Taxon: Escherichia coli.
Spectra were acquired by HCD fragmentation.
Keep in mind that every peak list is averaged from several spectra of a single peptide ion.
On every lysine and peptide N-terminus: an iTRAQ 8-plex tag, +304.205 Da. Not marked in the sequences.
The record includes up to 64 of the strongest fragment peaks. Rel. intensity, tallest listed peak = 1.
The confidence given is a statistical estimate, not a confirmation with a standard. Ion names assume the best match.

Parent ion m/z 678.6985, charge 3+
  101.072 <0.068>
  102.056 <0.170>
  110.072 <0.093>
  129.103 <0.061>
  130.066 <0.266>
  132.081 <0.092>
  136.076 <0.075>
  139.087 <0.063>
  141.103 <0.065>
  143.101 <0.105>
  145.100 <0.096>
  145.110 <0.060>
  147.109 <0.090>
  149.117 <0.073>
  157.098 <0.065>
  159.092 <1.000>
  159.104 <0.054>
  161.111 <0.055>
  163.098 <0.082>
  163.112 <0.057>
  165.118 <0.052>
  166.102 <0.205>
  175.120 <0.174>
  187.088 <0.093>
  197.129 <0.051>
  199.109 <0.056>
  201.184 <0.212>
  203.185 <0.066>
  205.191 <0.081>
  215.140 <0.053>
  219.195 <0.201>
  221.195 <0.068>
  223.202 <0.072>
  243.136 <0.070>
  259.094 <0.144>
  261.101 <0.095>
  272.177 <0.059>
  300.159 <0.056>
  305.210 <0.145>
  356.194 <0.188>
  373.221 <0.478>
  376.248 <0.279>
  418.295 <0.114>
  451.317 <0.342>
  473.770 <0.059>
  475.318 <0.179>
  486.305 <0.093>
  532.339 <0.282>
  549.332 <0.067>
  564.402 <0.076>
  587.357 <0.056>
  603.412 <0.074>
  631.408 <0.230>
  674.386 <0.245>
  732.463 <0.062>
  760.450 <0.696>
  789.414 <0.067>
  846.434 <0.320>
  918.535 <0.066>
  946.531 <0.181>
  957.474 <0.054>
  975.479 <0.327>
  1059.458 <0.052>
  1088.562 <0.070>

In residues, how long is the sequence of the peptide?
16 residues long.

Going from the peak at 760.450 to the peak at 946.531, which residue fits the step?
The gap comes to 186.081. The residue that fits is tryptophan (W), residue mass 186.079.

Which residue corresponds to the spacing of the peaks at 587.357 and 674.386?
The residue matching the gap of 87.029 is serine (S), residue mass 87.032.

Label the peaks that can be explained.
y1 +R (175.120), y3 +PT (373.221), y4 +I (486.305), y5 +T (587.357), y6 +S (674.386), y7 +D (789.414), y8 +G (846.434), y9 +E (975.479), y10 +L (1088.562), b1 +A (376.248), b2 +V (475.318), b3 +G (532.339), b4 +V (631.408), b5 +E (760.450), b6 +W (946.531), y3-NH3 (356.194), y9-H2O (957.474), a4 (603.412), a5 (732.463), a6 (918.535), internal VG-CO (129.103), internal VG (157.098), internal TI-H2O (197.129), internal PT (199.109), internal TI (215.140), internal LE (243.136), internal LEG (300.159), imm(E) (102.056), imm(W) (159.092), intact tag (305.210)

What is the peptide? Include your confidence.
AVGVEWLEGDSTIPTR
How sure: 0.99

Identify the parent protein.
Oxygen-dependent choline dehydrogenase (betA, P17444), residues 232 to 247.

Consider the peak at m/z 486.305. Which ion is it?
Peak at m/z 486.305, assigned y4: the last 4 residues (IPTR), charge 1+.

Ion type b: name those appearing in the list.
b1, b2, b3, b4, b5 and b6.

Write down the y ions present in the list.
y1, y3, y4, y5, y6, y7, y8, y9 and y10.